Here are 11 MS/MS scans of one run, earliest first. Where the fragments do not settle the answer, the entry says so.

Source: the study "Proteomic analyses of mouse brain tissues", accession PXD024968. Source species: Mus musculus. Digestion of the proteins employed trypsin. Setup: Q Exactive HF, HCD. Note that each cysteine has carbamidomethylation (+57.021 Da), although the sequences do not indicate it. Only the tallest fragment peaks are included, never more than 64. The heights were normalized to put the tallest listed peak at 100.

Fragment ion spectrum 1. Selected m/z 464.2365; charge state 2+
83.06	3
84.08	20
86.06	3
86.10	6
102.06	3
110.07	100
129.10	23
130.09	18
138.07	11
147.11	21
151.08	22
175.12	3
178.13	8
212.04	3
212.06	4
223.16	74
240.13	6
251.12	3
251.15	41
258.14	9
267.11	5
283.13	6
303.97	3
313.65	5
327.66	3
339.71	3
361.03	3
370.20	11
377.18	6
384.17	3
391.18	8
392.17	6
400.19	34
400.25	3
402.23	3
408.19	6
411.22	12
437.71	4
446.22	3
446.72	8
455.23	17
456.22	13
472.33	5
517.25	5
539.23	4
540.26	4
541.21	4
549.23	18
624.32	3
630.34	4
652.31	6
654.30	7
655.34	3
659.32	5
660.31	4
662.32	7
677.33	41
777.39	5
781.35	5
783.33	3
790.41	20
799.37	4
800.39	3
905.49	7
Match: HIHELEK, carrying a sodium ion in place of a proton (+21.982 Da) at an undetermined site
P(correct): 90%
Annotation:
83.06	3	?
84.08	20	Imm-K-NH3
86.06	3	?
86.10	6	Imm-L/I
102.06	3	Imm-E
110.07	100	Imm-H
129.10	23	y(1)-H2O
130.09	18	y(1)-NH3
138.07	11	?
147.11	21	y(1)
151.08	22	?
175.12	3	?
178.13	8	?
212.04	3	?
212.06	4	?
223.16	74	a(2)
240.13	6	?
251.12	3	?
251.15	41	b(2)
258.14	9	?
267.11	5	internal HE
283.13	6	?
303.97	3	?
313.65	5	?
327.66	3	?
339.71	3	?
361.03	3	?
370.20	11	b(3)-H2O
377.18	6	?
384.17	3	?
391.18	8	b(6)^2
392.17	6	?
400.19	34	?
400.25	3	?
402.23	3	?
408.19	6	?
411.22	12	y(3)
437.71	4	?
446.22	3	?
446.72	8	?
455.23	17	precursor-H2O^2
456.22	13	?
472.33	5	?
517.25	5	b(4)
539.23	4	?
540.26	4	y(4)
541.21	4	?
549.23	18	?
624.32	3	?
630.34	4	b(5)
652.31	6	?
654.30	7	?
655.34	3	?
659.32	5	y(5)-H2O
660.31	4	?
662.32	7	?
677.33	41	y(5)
777.39	5	?
781.35	5	b(6)
783.33	3	?
790.41	20	y(6)
799.37	4	?
800.39	3	?
905.49	7	?

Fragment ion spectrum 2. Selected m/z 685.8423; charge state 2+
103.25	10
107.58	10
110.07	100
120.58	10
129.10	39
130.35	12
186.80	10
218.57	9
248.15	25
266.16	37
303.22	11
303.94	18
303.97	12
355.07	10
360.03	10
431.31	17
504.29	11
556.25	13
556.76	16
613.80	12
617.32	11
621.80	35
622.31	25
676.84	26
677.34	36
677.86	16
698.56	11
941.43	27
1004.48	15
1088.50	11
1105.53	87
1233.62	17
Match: HKTDLNHENLK and a sodium ion in place of a proton (+21.982 Da), position not fixed by the fragments
P(correct): 40%
Annotation:
103.25	10	?
107.58	10	?
110.07	100	Imm-H
120.58	10	?
129.10	39	y(1)-H2O
130.35	12	?
186.80	10	?
218.57	9	?
248.15	25	b(2)-H2O
266.16	37	b(2)
303.22	11	?
303.94	18	?
303.97	12	?
355.07	10	?
360.03	10	?
431.31	17	?
504.29	11	?
556.25	13	b(9)^2
556.76	16	?
613.80	12	?
617.32	11	y(10)^2
621.80	35	?
622.31	25	?
676.84	26	precursor-H2O^2
677.34	36	precursor-H2O^2 13C
677.86	16	?
698.56	11	?
941.43	27	?
1004.48	15	y(8)
1088.50	11	y(9)-NH3
1105.53	87	y(9)
1233.62	17	y(10)

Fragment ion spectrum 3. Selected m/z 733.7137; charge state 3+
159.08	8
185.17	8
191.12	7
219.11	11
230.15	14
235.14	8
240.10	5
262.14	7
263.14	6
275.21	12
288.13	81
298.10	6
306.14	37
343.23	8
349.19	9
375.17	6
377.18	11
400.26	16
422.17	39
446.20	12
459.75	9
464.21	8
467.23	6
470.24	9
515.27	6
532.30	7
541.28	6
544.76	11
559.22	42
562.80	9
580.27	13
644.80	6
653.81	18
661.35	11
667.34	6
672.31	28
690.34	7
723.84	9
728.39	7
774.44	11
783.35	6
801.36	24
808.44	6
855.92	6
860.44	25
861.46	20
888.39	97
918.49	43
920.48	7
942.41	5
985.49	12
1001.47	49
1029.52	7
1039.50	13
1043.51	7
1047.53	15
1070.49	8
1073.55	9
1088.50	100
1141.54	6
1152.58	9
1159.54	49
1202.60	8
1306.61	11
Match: TKLEQQVD[Dehydrated]DLEGSLEQEKK
P(correct): 40%
Also possible: TKLEQQVDD[Dehydrated]LEGSLEQEKK (40%); TKLE[Dehydrated]QQVDDLEGSLEQEKK (5%)
The peaks do not settle the modification site.
Annotation for the leading candidate:
159.08	8	?
185.17	8	?
191.12	7	?
219.11	11	?
230.15	14	b(2)
235.14	8	?
240.10	5	?
262.14	7	?
263.14	6	?
275.21	12	y(2)
288.13	81	?
298.10	6	?
306.14	37	?
343.23	8	b(3)
349.19	9	?
375.17	6	?
377.18	11	?
400.26	16	?
422.17	39	?
446.20	12	?
459.75	9	y(8)^2
464.21	8	?
467.23	6	?
470.24	9	?
515.27	6	y(9)-H2O^2
532.30	7	y(4)
541.28	6	?
544.76	11	?
559.22	42	?
562.80	9	?
580.27	13	?
644.80	6	?
653.81	18	?
661.35	11	y(5)
667.34	6	?
672.31	28	?
690.34	7	?
723.84	9	?
728.39	7	b(6)
774.44	11	y(6)
783.35	6	?
801.36	24	?
808.44	6	?
855.92	6	y(15)-NH3^2
860.44	25	?
861.46	20	y(7)
888.39	97	?
918.49	43	y(8)
920.48	7	?
942.41	5	?
985.49	12	y(17)^2
1001.47	49	?
1029.52	7	y(9)-H2O
1039.50	13	b(9)
1043.51	7	?
1047.53	15	y(9)
1070.49	8	?
1073.55	9	?
1088.50	100	?
1141.54	6	?
1152.58	9	b(10)
1159.54	49	?
1202.60	8	?
1306.61	11	?

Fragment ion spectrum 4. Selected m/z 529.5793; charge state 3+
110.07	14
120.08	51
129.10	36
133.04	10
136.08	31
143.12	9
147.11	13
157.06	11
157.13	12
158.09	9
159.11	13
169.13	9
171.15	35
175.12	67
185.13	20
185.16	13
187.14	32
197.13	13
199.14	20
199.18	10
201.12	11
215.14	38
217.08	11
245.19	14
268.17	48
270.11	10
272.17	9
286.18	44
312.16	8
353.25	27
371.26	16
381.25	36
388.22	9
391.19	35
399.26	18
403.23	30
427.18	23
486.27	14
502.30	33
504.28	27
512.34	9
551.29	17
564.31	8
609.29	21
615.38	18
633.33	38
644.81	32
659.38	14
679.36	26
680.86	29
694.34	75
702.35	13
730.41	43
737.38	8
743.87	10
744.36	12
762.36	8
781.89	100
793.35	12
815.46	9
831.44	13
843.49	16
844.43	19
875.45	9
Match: SDLSRELEEISER and an aluminium ion in place of three protons (+23.958 Da), position not fixed by the fragments
P(correct): 90%
Annotation:
110.07	14	?
120.08	51	?
129.10	36	?
133.04	10	?
136.08	31	?
143.12	9	?
147.11	13	?
157.06	11	?
157.13	12	?
158.09	9	y(1)-NH3
159.11	13	?
169.13	9	?
171.15	35	?
175.12	67	y(1)
185.13	20	?
185.16	13	?
187.14	32	?
197.13	13	?
199.14	20	?
199.18	10	?
201.12	11	?
215.14	38	?
217.08	11	?
245.19	14	?
268.17	48	?
270.11	10	?
272.17	9	?
286.18	44	?
312.16	8	?
353.25	27	?
371.26	16	?
381.25	36	?
388.22	9	?
391.19	35	y(3)
399.26	18	?
403.23	30	?
427.18	23	?
486.27	14	y(4)-H2O
502.30	33	?
504.28	27	y(4)
512.34	9	?
551.29	17	?
564.31	8	?
609.29	21	?
615.38	18	?
633.33	38	y(5)
644.81	32	?
659.38	14	?
679.36	26	?
680.86	29	y(11)^2
694.34	75	?
702.35	13	?
730.41	43	?
737.38	8	?
743.87	10	?
744.36	12	y(6)-H2O
762.36	8	y(6)
781.89	100	?
793.35	12	?
815.46	9	?
831.44	13	?
843.49	16	?
844.43	19	?
875.45	9	y(7)

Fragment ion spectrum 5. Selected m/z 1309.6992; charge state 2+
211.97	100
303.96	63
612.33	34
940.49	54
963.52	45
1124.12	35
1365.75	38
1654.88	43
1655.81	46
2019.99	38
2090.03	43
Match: AGKDIRPSDIAQITSTPTSSMLTVK at M+1
P(correct): 60%
Annotation:
211.97	100	?
303.96	63	?
612.33	34	?
940.49	54	b(9)
963.52	45	y(9)
1124.12	35	?
1365.75	38	b(13)
1654.88	43	b(16)
1655.81	46	?
2019.99	38	?
2090.03	43	?

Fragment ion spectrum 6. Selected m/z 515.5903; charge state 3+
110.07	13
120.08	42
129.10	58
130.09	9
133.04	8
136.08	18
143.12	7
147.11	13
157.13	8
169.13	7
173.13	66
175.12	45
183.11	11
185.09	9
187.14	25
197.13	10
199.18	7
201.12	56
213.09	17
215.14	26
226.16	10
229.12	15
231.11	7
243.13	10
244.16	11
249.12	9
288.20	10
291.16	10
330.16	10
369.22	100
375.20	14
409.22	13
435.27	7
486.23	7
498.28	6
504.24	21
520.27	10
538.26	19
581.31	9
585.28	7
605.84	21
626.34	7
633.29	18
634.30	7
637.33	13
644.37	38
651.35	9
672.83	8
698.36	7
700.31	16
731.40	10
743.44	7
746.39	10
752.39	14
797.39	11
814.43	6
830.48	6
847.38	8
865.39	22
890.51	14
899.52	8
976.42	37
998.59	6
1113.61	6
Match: TVELDVADVPDPPR plus a sodium ion in place of a proton (+21.982 Da), site not determined
P(correct): 40%
Annotation:
110.07	13	?
120.08	42	?
129.10	58	?
130.09	9	?
133.04	8	?
136.08	18	?
143.12	7	?
147.11	13	?
157.13	8	?
169.13	7	?
173.13	66	a(2)
175.12	45	y(1)
183.11	11	b(2)-H2O
185.09	9	?
187.14	25	?
197.13	10	?
199.18	7	?
201.12	56	b(2)
213.09	17	?
215.14	26	?
226.16	10	?
229.12	15	?
231.11	7	?
243.13	10	?
244.16	11	?
249.12	9	?
288.20	10	?
291.16	10	y(5)^2
330.16	10	b(3)
369.22	100	y(3)
375.20	14	?
409.22	13	?
435.27	7	?
486.23	7	?
498.28	6	?
504.24	21	?
520.27	10	?
538.26	19	?
581.31	9	y(5)
585.28	7	?
605.84	21	?
626.34	7	?
633.29	18	?
634.30	7	?
637.33	13	?
644.37	38	?
651.35	9	?
672.83	8	y(12)^2
698.36	7	?
700.31	16	?
731.40	10	?
743.44	7	?
746.39	10	?
752.39	14	?
797.39	11	?
814.43	6	?
830.48	6	?
847.38	8	b(8)-H2O
865.39	22	b(8)
890.51	14	?
899.52	8	?
976.42	37	?
998.59	6	?
1113.61	6	?

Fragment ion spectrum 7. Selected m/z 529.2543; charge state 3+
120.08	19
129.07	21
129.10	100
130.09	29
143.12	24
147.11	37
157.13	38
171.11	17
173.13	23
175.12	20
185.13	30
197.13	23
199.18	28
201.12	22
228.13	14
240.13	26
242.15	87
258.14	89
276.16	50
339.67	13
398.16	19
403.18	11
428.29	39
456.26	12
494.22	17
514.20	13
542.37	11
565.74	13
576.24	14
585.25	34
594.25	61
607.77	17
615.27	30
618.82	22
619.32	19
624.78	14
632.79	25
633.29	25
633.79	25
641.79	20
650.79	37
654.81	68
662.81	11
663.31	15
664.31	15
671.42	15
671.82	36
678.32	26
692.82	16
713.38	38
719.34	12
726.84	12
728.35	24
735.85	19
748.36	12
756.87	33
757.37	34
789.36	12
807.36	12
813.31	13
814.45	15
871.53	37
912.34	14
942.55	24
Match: AGLLGTLEEMRDEK + an aluminium ion in place of three protons (+23.958 Da) (site open)
P(correct): 40%
Annotation:
120.08	19	?
129.07	21	b(2)
129.10	100	y(1)-H2O
130.09	29	y(1)-NH3
143.12	24	?
147.11	37	y(1)
157.13	38	?
171.11	17	?
173.13	23	?
175.12	20	?
185.13	30	?
197.13	23	?
199.18	28	?
201.12	22	?
228.13	14	?
240.13	26	?
242.15	87	b(3)
258.14	89	y(2)-H2O
276.16	50	y(2)
339.67	13	y(5)^2
398.16	19	?
403.18	11	internal MRD
428.29	39	?
456.26	12	?
494.22	17	?
514.20	13	?
542.37	11	?
565.74	13	?
576.24	14	?
585.25	34	?
594.25	61	?
607.77	17	?
615.27	30	?
618.82	22	?
619.32	19	?
624.78	14	?
632.79	25	?
633.29	25	?
633.79	25	?
641.79	20	?
650.79	37	?
654.81	68	?
662.81	11	?
663.31	15	?
664.31	15	?
671.42	15	?
671.82	36	?
678.32	26	y(5)
692.82	16	?
713.38	38	?
719.34	12	?
726.84	12	?
728.35	24	?
735.85	19	?
748.36	12	?
756.87	33	?
757.37	34	?
789.36	12	?
807.36	12	?
813.31	13	y(6)-H2O
814.45	15	?
871.53	37	?
912.34	14	?
942.55	24	?

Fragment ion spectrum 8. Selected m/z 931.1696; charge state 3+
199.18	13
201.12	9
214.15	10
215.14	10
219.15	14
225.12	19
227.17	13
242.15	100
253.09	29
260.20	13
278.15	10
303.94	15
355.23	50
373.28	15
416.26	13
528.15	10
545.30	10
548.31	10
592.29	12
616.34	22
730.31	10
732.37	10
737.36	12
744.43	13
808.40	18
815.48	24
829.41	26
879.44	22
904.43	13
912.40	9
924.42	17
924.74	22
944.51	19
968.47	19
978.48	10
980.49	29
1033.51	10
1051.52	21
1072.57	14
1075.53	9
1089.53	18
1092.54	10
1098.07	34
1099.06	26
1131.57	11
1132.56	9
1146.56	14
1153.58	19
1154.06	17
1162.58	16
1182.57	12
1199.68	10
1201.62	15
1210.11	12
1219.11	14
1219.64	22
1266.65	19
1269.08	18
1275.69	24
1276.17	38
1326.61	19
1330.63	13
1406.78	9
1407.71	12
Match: LQLLEPFDKWDGKDLEDLQILIK, carrying a sodium ion in place of a proton (+21.982 Da) at an undetermined site
P(correct): 90%
Annotation:
199.18	13	?
201.12	9	?
214.15	10	a(2)
215.14	10	?
219.15	14	?
225.12	19	b(2)-NH3
227.17	13	?
242.15	100	b(2)
253.09	29	?
260.20	13	y(2)
278.15	10	?
303.94	15	?
355.23	50	b(3)
373.28	15	y(3)
416.26	13	?
528.15	10	?
545.30	10	?
548.31	10	?
592.29	12	?
616.34	22	?
730.31	10	?
732.37	10	?
737.36	12	?
744.43	13	?
808.40	18	?
815.48	24	?
829.41	26	?
879.44	22	?
904.43	13	?
912.40	9	?
924.42	17	?
924.74	22	?
944.51	19	?
968.47	19	?
978.48	10	b(8)
980.49	29	?
1033.51	10	?
1051.52	21	?
1072.57	14	?
1075.53	9	?
1089.53	18	b(18)^2
1092.54	10	?
1098.07	34	y(18)^2
1099.06	26	?
1131.57	11	?
1132.56	9	?
1146.56	14	?
1153.58	19	b(19)^2
1154.06	17	y(19)-NH3^2
1162.58	16	y(19)^2
1182.57	12	?
1199.68	10	y(10)
1201.62	15	b(20)-NH3^2
1210.11	12	b(20)^2
1219.11	14	y(20)^2
1219.64	22	?
1266.65	19	b(21)^2
1269.08	18	?
1275.69	24	y(21)^2
1276.17	38	?
1326.61	19	?
1330.63	13	?
1406.78	9	?
1407.71	12	b(11)

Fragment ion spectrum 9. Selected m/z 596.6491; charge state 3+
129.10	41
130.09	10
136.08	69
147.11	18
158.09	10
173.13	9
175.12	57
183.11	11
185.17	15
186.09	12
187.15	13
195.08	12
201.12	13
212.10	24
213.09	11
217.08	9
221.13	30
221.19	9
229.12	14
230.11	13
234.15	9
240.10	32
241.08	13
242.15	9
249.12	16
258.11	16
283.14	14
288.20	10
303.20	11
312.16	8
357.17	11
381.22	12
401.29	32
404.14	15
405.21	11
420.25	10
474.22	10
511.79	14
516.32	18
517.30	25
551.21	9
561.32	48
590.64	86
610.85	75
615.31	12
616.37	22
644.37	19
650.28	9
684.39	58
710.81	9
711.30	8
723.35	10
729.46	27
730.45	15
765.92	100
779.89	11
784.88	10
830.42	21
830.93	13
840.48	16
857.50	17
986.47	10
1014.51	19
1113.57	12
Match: no peptide assigned

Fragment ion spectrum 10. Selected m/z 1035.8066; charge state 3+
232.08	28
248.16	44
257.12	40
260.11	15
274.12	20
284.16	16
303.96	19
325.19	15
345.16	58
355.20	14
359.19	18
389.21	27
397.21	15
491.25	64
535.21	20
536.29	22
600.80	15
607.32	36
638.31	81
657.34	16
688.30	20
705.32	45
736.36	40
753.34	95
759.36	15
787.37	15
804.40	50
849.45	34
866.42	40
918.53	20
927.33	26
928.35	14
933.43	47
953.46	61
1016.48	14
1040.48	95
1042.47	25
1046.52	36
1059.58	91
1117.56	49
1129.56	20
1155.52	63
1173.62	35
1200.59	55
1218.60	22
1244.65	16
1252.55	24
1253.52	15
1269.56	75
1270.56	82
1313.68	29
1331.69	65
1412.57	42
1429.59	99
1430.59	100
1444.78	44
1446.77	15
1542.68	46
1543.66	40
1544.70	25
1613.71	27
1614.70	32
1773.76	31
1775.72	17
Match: AGQYDGLVELATICALCNDSSLDFNETK at M+1
P(correct): 70%
Also possible: AGQYDGLVELATICALCN[Deamidated]DSSLDFNETK (10%)
The extra dalton could be deamidation or an isotope peak.
Annotation for the leading candidate:
232.08	28	internal CA
248.16	44	y(2)
257.12	40	b(3)
260.11	15	?
274.12	20	internal IC
284.16	16	?
303.96	19	?
325.19	15	?
345.16	58	internal ICA
355.20	14	?
359.19	18	y(3)-H2O
389.21	27	?
397.21	15	?
491.25	64	y(4)
535.21	20	b(5)
536.29	22	?
600.80	15	?
607.32	36	?
638.31	81	y(5)
657.34	16	?
688.30	20	b(7)-NH3
705.32	45	b(7)
736.36	40	?
753.34	95	y(6)
759.36	15	?
787.37	15	b(8)-NH3
804.40	50	b(8)
849.45	34	?
866.42	40	y(7)
918.53	20	?
927.33	26	?
928.35	14	?
933.43	47	b(9)
953.46	61	y(8)
1016.48	14	?
1040.48	95	y(9)
1042.47	25	?
1046.52	36	b(10)
1059.58	91	?
1117.56	49	b(11)
1129.56	20	?
1155.52	63	y(10)
1173.62	35	?
1200.59	55	b(12)-H2O
1218.60	22	b(12)
1244.65	16	?
1252.55	24	y(11)-NH3
1253.52	15	?
1269.56	75	y(11)
1270.56	82	y(11) 13C
1313.68	29	b(13)-H2O
1331.69	65	b(13)
1412.57	42	y(12)-NH3
1429.59	99	y(12)
1430.59	100	y(12) 13C
1444.78	44	?
1446.77	15	?
1542.68	46	y(13)
1543.66	40	?
1544.70	25	?
1613.71	27	y(14)
1614.70	32	y(14) 13C
1773.76	31	y(15)
1775.72	17	?

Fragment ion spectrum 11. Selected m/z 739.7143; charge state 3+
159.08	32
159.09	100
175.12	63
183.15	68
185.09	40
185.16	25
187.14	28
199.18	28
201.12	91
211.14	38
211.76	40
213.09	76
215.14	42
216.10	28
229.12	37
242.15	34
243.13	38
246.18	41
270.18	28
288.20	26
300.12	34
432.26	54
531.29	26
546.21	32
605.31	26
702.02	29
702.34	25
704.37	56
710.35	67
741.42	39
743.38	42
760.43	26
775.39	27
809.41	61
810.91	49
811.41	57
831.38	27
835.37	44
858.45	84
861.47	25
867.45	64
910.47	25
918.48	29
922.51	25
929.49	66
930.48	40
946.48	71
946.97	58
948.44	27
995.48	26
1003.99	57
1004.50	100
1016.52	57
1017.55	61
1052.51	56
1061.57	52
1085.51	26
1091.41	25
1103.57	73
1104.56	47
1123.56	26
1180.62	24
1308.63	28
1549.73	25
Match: no confident match